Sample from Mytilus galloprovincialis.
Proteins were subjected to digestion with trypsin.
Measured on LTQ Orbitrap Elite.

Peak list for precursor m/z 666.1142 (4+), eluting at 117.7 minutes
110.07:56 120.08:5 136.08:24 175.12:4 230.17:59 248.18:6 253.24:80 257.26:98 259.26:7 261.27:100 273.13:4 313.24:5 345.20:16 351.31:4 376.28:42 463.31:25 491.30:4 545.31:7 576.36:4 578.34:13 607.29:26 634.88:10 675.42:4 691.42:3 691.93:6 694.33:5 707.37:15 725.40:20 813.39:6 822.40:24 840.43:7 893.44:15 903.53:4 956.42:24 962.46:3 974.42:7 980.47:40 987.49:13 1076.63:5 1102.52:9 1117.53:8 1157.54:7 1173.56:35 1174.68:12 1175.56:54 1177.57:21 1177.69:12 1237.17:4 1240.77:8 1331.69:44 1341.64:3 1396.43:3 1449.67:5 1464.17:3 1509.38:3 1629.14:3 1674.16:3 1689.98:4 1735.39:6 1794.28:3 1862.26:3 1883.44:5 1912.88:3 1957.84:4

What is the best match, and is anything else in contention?
(tmt)-DLK(tmt)PENLLYHSADEDSK(tmt) (0.99)

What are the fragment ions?
110.07 = immonium H, 136.08 = immonium Y, 230.17 = whole tag, 345.20 = b1, 376.28 = y1, 463.31 = y2, 578.34 = y3, 634.88 = b7++, 691.42 = b8++, 707.37 = y4, 822.40 = y5, 893.44 = y6, 962.46 = y7-H2O, 980.47 = y7, 1117.53 = y8

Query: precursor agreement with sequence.
Calculation gives m/z 666.1139, hence an error of +0.4 ppm.